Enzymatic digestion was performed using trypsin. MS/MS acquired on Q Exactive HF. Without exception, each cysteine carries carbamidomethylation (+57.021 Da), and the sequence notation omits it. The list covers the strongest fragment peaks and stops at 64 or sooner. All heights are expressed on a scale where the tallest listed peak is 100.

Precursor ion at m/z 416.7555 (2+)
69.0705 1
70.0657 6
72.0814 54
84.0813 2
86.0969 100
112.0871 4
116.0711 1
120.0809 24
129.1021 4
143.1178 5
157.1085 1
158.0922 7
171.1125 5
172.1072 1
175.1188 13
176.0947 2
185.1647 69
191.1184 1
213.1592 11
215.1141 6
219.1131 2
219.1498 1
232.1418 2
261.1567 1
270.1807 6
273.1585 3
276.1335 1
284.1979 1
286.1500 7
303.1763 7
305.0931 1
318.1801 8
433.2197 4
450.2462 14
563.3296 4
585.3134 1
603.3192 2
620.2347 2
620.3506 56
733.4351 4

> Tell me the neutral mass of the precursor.
831.496 Da, i.e. (m/z − 1.00728) × 2.

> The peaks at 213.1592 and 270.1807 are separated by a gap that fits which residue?
The interval measures 57.0215 and matches glycine (G), residue mass 57.0215.

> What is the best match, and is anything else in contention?
VIGLFAGR (0.99)

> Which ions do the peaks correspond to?
72.0814 is immonium V; 86.0969 is immonium L/I; 112.0871 is immonium R-NH3; 120.0809 is immonium F; 143.1178 is internal IG-CO; 157.1085 is y1-H2O; 158.0922 is y1-NH3; 171.1125 is internal IG; 175.1188 is y1; 185.1647 is a2; 191.1184 is internal FA-CO; 213.1592 is b2; 215.1141 is y2-NH3; 219.1131 is internal FA; 232.1418 is y2; 270.1807 is b3; 276.1335 is internal FAG; 284.1979 is internal IGL; 286.1500 is y3-NH3; 303.1763 is y3; 318.1801 is internal GLF; 433.2197 is y4-NH3; 450.2462 is y4; 563.3296 is y5; 603.3192 is y6-NH3; 620.3506 is y6; 733.4351 is y7

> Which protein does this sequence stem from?
Acetolactate synthase small subunit (SAMN04488557_1227, A0A1I7N3U0, Hyphomicrobium facile), residues 38 to 45 (not unique: other genes encoding it, 1).

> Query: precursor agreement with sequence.
The theoretical m/z is 416.7556, which gives an error of -0.3 ppm.

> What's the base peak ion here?
That's immonium L/I at m/z 86.0969, in other words the immonium ion of leucine or isoleucine.